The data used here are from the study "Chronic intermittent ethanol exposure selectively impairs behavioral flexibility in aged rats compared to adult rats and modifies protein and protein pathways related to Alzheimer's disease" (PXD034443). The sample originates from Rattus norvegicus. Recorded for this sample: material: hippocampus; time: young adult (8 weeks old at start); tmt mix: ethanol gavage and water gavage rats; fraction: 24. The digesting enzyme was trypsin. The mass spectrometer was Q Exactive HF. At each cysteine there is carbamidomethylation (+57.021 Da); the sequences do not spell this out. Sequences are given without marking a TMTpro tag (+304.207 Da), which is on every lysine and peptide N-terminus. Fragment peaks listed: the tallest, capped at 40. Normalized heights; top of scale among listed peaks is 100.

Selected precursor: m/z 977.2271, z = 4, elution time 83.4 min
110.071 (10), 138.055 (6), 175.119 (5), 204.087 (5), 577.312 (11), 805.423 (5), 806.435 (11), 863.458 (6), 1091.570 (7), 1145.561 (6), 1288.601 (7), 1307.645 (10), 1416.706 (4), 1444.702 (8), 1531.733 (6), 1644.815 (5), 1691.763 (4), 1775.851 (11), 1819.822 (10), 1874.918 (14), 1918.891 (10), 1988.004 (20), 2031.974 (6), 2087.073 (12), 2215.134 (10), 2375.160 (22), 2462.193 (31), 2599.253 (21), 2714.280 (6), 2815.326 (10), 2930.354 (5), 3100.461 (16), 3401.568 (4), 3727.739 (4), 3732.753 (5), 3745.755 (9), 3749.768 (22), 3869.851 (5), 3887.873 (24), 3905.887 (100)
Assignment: SLWDGLDTDHSCQVIVMGATNRPQDLDSAIMR
Confidence: 0.99
Formula: C158[13C]7H266N46[15N]2O55S3; Intensity explained: 82%; Cleavages seen: 19 of 31; From protein: Outer mitochondrial transmembrane helix translocase (Atad1, Q505J9); Species: Rattus norvegicus
What each peak is:
* 3905.887 = p
* 2462.193 = y(22)
* 2375.160 = y(21)
* 2599.253 = y(23)
* 1988.004 = y(18)
* 3100.461 = y(28)
* 1874.918 = y(17)
* 2087.073 = y(19)
* 577.312 = y(5)
* 806.435 = b(4)
* 1775.851 = y(16)
* 1307.645 = b(9)
* 1918.891 = b(14)
* 2215.134 = y(20)
* 110.071 = H immonium
* 2815.326 = y(25)
* 1819.822 = b(13)
* 1444.702 = b(10)
* 1091.570 = b(7)
* 1145.561 = y(10)
* 1531.733 = b(11)
* 2714.280 = y(24)
* 2031.974 = b(15)
* 863.458 = b(5)
* 805.423 = y(7)
* 1644.815 = y(15)
* 2930.354 = y(26)
* 175.119 = y(1)
* 1416.706 = a(10)
* 1691.763 = b(12)
* 3401.568 = y(30)